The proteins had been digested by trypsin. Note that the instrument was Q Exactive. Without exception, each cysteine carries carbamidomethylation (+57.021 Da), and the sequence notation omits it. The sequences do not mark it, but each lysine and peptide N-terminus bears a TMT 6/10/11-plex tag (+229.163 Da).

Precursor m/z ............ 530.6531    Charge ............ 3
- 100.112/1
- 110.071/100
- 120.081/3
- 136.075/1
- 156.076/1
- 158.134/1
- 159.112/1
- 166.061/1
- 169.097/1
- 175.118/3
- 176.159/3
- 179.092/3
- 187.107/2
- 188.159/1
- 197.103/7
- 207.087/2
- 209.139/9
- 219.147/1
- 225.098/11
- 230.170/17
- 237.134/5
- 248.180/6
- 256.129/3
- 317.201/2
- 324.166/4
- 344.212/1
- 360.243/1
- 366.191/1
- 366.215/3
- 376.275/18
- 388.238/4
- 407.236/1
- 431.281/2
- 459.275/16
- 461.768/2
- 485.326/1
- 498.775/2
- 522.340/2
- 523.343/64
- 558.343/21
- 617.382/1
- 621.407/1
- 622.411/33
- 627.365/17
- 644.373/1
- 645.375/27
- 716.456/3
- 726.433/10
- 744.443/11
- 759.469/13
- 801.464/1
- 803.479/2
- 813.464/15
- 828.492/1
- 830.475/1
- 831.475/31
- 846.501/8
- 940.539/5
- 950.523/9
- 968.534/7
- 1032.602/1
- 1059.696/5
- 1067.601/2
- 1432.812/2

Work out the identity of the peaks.
376.275  y1
523.343  y2
622.411  y3
759.469  y4
846.501  y5
1032.602  y7
317.201  b1
388.238  b2
459.275  b3
558.343  b4
645.375  b5
744.443  b6
831.475  b7
968.534  b8
1067.601  b9
828.492  y5-H2O
627.365  b5-H2O
726.433  b6-H2O
813.464  b7-H2O
950.523  b8-H2O
360.243  a2
431.281  a3
617.382  a5
803.479  a7
940.539  a8
159.112  VS-CO internal
169.097  VS-H2O internal
187.107  VS internal
197.103  SH-CO internal
207.087  SH-H2O internal
209.139  HV-CO internal
225.098  SH internal
237.134  HV internal
324.166  VSH internal
110.071  imm H
120.081  imm F
230.170  tag ion

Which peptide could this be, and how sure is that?
SAAVSVSHVFK (99%)

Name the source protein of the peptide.
NTR domain-containing protein (NEMVEDRAFT_v1g198684, A7RL40), residues 36 to 46.

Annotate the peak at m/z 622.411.
The m/z 622.411 peak is y3, meaning the last 3 residues (VFK), charge 1+.

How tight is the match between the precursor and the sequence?
Theoretical m/z 530.6520; mass error +2.0 ppm.

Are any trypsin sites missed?
None present.